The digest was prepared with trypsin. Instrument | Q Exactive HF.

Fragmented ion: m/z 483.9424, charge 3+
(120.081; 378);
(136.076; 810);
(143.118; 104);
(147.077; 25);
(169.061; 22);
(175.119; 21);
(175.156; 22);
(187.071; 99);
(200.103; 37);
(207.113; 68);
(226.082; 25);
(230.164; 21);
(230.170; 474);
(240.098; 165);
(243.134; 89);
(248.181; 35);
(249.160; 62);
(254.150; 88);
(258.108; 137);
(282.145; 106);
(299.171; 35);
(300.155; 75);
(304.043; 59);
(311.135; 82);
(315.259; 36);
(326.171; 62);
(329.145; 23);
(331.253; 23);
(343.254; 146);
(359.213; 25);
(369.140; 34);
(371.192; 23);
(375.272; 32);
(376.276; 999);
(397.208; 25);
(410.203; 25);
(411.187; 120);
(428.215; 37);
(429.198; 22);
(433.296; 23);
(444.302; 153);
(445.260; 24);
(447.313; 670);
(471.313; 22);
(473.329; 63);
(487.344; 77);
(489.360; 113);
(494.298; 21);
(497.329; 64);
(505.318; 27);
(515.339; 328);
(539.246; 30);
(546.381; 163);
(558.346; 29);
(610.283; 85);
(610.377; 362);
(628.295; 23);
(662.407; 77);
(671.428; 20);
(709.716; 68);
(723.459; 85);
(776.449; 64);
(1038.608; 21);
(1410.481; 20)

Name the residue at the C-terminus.
The residue is lysine (K).

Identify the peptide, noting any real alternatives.
EGLEQAVLYAK(tmt)
Match probability: 99%

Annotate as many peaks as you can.
136.076 Y immonium; 169.061 b2-H2O; 187.071 b2; 200.103 internal QA; 230.170 intact tag; 240.098 internal EQ-H2O; 243.134 internal LE; 258.108 internal EQ; 282.145 b3-H2O; 299.171 internal QAV; 300.155 b3; 311.135 internal EQA-H2O; 329.145 internal EQA; 371.192 internal LEQ; 376.276 y1; 411.187 b4-H2O; 428.215 internal GLEQ; 429.198 b4; 447.313 y2; 539.246 b5-H2O; 610.283 b6-H2O; 610.377 y3; 628.295 b6; 723.459 y4